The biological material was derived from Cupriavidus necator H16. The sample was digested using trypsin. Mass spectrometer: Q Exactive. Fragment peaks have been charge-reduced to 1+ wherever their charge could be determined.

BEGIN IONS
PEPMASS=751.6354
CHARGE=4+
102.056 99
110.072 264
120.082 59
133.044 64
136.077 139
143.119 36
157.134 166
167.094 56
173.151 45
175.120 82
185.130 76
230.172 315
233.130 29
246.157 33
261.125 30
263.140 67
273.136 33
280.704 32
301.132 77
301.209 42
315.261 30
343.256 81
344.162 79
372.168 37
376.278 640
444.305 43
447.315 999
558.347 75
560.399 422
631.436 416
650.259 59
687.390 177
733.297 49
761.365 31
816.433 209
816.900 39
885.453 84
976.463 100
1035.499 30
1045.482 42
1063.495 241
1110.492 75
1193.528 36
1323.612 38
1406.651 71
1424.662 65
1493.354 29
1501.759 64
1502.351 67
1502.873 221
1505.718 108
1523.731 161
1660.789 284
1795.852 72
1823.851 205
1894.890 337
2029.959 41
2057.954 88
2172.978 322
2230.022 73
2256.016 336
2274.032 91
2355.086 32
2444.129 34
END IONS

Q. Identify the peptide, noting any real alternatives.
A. [TMT6plex]-LTNEEC[Carbamidomethyl]SPYTVHYAYDTVALAK[TMT6plex]
Probability: 0.99

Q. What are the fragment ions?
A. y2 (447.315) | y1 (376.278) | y3 (560.399) | y4 (631.436) | b14 (1894.890) | b17-H2O (2256.016) | b16 (2172.978) | whole tag (230.172) | b12 (1660.789) | imm H (110.072) | b7 (1063.495) | b5 (816.433) | b13 (1823.851) | b4 (687.390) | AL-CO internal (157.134) | b11 (1523.731) | imm Y (136.077) | b11-H2O (1505.718) | b6 (976.463) | imm E (102.056) | b17 (2274.032) | b15 (2057.954) | b1 (343.256) | HY internal (301.132) | AL internal (185.130) | b3 (558.347) | a13 (1795.852) | b10-H2O (1406.651) | b10 (1424.662) | imm C(cam) (133.044) | b2 (444.305) | b7-H2O (1045.482) | a15 (2029.959) | b9 (1323.612) | HYA internal (372.168) | b19 (2444.129) | HY-CO internal (273.136) | b18-H2O (2355.086) | y3++ (280.704) | PYTVHY internal (761.365) | a1 (315.261) | a7 (1035.499) | PY internal (261.125) | PY-CO internal (233.130)

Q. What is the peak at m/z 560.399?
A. mz=560.399; ion=y3; description=the last 3 residues (LAK), charge 1+